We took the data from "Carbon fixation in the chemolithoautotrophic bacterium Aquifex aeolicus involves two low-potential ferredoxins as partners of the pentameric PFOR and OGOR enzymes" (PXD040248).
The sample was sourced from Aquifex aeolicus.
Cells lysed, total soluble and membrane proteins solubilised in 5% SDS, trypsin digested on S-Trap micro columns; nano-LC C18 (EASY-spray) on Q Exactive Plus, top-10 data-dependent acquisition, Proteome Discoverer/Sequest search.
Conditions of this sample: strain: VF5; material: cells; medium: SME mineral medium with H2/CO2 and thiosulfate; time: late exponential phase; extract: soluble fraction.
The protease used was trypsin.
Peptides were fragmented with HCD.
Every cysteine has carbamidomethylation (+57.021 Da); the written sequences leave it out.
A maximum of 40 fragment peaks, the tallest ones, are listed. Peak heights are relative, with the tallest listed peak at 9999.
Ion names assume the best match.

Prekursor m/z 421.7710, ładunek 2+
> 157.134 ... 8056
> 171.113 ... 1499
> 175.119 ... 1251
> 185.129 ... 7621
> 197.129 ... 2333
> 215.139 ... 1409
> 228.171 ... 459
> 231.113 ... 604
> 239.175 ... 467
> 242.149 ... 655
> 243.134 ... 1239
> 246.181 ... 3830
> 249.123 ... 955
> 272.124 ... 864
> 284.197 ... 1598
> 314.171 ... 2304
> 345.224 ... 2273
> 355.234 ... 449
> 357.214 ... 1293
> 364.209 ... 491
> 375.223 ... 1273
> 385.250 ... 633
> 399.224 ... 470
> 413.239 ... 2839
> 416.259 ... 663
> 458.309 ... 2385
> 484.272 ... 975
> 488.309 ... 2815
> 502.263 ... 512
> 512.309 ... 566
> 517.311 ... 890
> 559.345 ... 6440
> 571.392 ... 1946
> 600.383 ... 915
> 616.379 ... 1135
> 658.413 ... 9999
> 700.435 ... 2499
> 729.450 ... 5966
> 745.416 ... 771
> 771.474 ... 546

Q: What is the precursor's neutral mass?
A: The expression (m/z − 1.00728) × 2 evaluates to 841.527 Da.

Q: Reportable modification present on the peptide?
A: No, none.

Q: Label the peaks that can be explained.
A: 157.134 a2+; 171.113 internal AV; 185.129 b2+; 215.139 internal LE-CO; 228.171 y2-H2O+; 242.149 internal AVA; 243.134 internal LE; 246.181 y2+; 284.197 b3+; 314.171 internal ALE; 355.234 b4+; 357.214 y3-H2O+; 375.223 y3+; 413.239 internal VALE; 488.309 y4+; 559.345 y5+; 658.413 y6+; 729.450 y7+

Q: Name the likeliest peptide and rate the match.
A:
1. LAVALEVK, probability 99%
Probably co-isolated: AAELLGIR, 2+, precursor 421.76. Ions: 175.119 y1+; 272.124 b3+; 345.224 y3+; 458.309 y4+; 571.392 y5+; 700.435 y6+; 771.474 y7+